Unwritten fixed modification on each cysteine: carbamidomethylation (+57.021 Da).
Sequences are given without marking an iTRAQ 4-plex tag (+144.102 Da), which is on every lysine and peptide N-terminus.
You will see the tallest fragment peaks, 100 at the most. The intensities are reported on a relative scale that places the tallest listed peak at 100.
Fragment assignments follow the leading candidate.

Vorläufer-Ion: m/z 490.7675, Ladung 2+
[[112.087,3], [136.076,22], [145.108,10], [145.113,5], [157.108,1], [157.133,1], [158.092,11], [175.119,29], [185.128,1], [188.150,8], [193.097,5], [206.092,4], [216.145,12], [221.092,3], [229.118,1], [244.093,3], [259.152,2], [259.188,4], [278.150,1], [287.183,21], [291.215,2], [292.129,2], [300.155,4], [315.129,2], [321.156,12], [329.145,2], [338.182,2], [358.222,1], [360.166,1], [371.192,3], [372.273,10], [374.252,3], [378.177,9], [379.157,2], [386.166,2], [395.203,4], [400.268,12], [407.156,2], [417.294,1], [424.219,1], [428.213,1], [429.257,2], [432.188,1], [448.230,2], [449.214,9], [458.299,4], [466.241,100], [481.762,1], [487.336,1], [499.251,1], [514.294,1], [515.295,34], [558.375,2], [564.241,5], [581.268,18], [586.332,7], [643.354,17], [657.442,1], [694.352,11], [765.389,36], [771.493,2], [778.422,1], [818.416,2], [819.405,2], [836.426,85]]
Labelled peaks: [(175.119, "y1"), (338.182, "y2"), (395.203, "y3"), (466.241, "y4"), (581.268, "y5"), (694.352, "y6"), (765.389, "y7"), (216.145, "b1"), (287.183, "b2"), (400.268, "b3"), (515.295, "b4"), (586.332, "b5"), (643.354, "b6"), (157.108, "y1-H2O"), (158.092, "y1-NH3"), (321.156, "y2-NH3"), (378.177, "y3-NH3"), (448.230, "y4-H2O"), (449.214, "y4-NH3"), (564.241, "y5-NH3"), (188.150, "a1"), (259.188, "a2"), (372.273, "a3"), (481.762, "prec-H2O^2+"), (157.133, "internal AI-CO"), (185.128, "internal AI"), (193.097, "internal GY-CO"), (221.092, "internal GY"), (229.118, "internal ID"), (244.093, "internal DAG"), (292.129, "internal AGY"), (300.155, "internal AID"), (371.192, "internal AIDA"), (407.156, "internal DAGY"), (112.087, "imm. R-NH3"), (136.076, "imm. Y"), (145.108, "tag ion")]
Sequence: AAIDAGYR - 0.99
Modified residues: only the fixed ones
Mass error: -0.4 ppm
Neutral mass: 979.520 Da
Order not fixed by the main ion series: none

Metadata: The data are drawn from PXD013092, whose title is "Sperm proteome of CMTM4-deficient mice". Sample species: Mus musculus. Pooled sperm proteins reduced with DTT, alkylated with iodoacetamide, trypsin digested overnight, iTRAQ labelled; analysed on a Q Exactive. Sample conditions: material: sperm; itraq mix: Cmtm4 knockout and wild type. Proteins were proteolysed with trypsin. MS instrument: Q Exactive.